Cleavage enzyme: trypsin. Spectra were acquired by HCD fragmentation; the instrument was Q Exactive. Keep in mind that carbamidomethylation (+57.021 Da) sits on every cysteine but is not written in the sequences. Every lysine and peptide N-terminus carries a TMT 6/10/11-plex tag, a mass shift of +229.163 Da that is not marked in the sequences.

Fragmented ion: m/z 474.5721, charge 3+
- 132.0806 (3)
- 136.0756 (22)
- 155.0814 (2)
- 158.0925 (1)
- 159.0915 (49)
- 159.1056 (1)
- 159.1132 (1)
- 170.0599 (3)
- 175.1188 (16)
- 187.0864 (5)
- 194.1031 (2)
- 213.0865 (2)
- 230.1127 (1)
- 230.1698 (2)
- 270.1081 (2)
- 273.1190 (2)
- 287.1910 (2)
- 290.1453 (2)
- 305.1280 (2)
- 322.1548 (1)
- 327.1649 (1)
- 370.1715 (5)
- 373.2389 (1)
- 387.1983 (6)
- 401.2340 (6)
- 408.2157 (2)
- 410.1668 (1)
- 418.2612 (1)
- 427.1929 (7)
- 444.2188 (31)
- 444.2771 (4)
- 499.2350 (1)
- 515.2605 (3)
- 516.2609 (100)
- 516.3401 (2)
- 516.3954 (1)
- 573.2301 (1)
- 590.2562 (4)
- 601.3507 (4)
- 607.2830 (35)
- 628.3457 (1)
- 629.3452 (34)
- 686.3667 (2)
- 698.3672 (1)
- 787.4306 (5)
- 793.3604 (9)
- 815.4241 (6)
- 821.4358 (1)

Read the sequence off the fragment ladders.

The uncharged mass of the precursor at m/z 474.5721 (3+) is 1420.694 Da.

y series read C-terminus first; origin at water plus a proton (19.018):
y1 175.1188: +156.1010 = R
y2 290.1453: +115.0265 = D
y3 387.1983: +97.0530 = P
y4 444.2188: +57.0205 = G
y5 607.2830: +163.0642 = Y
y6 793.3604: +186.0774 = W
End of the y ladder to MH+: 628.34 = an unassigned stretch

b ladder, read from the N-terminal end, beginning with a proton (1.007):
b1 287.1910: +286.1837 = G with the terminal +229.16
b2 401.2340: +114.0430 = N
b3 516.2609: +115.0269 = D
b4 629.3452: +113.0843 = L/I
b5 815.4241: +186.0789 = W

The spectrum is assigned to GNDLWYGPDR, calculated mass 1420.694 Da. These steps cannot tell L from I.

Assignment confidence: 99%
Matched peaks: 516.2609 is b3, 159.0915 is immonium W, 607.2830 is y5, 629.3452 is b4, 444.2188 is y4, 136.0756 is immonium Y, 175.1188 is y1, 793.3604 is y6, 427.1929 is y4-NH3, 401.2340 is b2, 387.1983 is y3, 815.4241 is b5, 370.1715 is y3-NH3, 787.4306 is a5, 601.3507 is a4, 590.2562 is y5-NH3, 273.1190 is y2-NH3, 230.1698 is whole tag, 270.1081 is int GPD, 194.1031 is y3²⁺, 213.0865 is int PD, 155.0814 is int GP, 287.1910 is b1, 290.1453 is y2, 158.0925 is y1-NH3, 373.2389 is a2, 499.2350 is b3-NH3